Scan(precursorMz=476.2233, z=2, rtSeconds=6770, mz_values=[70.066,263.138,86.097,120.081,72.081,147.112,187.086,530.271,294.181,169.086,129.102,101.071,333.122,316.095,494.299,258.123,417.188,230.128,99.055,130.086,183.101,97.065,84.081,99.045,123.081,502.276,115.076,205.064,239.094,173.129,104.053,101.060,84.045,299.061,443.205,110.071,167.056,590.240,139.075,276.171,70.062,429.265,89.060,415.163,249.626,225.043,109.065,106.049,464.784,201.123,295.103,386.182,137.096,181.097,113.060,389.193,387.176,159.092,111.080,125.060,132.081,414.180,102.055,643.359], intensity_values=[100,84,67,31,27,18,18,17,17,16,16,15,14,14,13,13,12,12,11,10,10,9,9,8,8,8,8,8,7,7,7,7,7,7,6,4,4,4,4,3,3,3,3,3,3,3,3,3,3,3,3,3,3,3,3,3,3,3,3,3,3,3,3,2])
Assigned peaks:
263.138	y2
258.123	b2
386.182	b3
443.205	b4
590.240	b5
230.128	a2
333.122	internal-QGM[Oxidation]
70.066	P immonium
72.081	V immonium
84.045	Q-NH3 immonium
101.071	Q immonium
104.053	M immonium
120.081	F immonium
159.092	W immonium
Leading candidate: AWQGM[Oxidation]VPF (prob. 98%)
Modifications: oxidation on M5
Mass error: +0.0 ppm
Matched intensity: 45%
Backbone bonds with an ion: 5 of 7
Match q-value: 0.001
Measured neutral mass: 950.432 Da
Termini: one end was not made by the enzyme
Order not shown by the fragments: A1-W2, P7-F8

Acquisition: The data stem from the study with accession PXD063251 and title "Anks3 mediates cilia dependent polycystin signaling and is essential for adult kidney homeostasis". The analysed material came from Mus musculus. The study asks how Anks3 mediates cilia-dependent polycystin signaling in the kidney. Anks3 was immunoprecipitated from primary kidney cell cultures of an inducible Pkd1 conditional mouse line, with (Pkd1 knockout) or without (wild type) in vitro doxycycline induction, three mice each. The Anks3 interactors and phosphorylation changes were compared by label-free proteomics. Sample details: strain: Pkd1 flox/flox; Pax8rtTA; TetOCre; material: primary kidney cell culture; extract: anti-Anks3 immunoprecipitate, 75 kDa gel band. Proteins were cut into peptides with trypsin. Data acquired on Q Exactive Plus.